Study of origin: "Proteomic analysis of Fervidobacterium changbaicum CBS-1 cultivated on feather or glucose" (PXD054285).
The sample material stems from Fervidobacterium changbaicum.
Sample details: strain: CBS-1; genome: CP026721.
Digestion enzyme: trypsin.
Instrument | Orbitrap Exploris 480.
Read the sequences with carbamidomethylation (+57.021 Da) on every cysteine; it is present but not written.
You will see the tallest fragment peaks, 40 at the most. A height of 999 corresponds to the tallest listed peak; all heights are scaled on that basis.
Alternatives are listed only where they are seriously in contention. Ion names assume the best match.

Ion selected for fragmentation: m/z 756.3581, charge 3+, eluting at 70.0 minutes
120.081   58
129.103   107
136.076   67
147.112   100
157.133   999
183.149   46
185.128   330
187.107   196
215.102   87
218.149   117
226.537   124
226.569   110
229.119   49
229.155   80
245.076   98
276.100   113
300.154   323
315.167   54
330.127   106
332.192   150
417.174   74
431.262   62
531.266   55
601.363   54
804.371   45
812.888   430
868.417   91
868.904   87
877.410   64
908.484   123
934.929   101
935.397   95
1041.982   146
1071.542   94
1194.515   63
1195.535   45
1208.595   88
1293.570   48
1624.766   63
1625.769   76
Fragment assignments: 147.112: y1 +K, 218.149: y2 +A, 332.192: y3 +N, 431.262: y4 +V, 601.363: y6 +GL, 908.484: y9 +SGY, 1071.542: y10 +Y, 1208.595: y11 +H, 1624.766: y15, 812.888: y15++, 877.410: y16++ +E, 934.929: y17++ +D, 185.128: b2 +AI, 300.154: b3 +D, 129.103: y1-H2O, 315.167: y3-NH3, 804.371: y15-NH3++, 868.904: y16-NH3++, 157.133: a2, 187.107: int(DV-CO), 215.102: int(DV), 229.119: int(ID), 245.076: int(DE), 330.127: int(DVD), 417.174: int(PGFD), 120.081: imm(F), 136.076: imm(Y), 1625.769: y15 iso1
Top candidate: AIDVDEPGFDHYSGYGLVNAK (99%)
Modified residues: none
Calculated mass: 2266.0542 Da
Mass error: -0.8 ppm
Bonds covered: 13 of 20
Source protein: Peptidase S8 (CBS1_04240, A0ABX5QRB4)
Taxon: Fervidobacterium changbaicum
Observed mass: 2266.052 Da
Specificity: one end was not made by the enzyme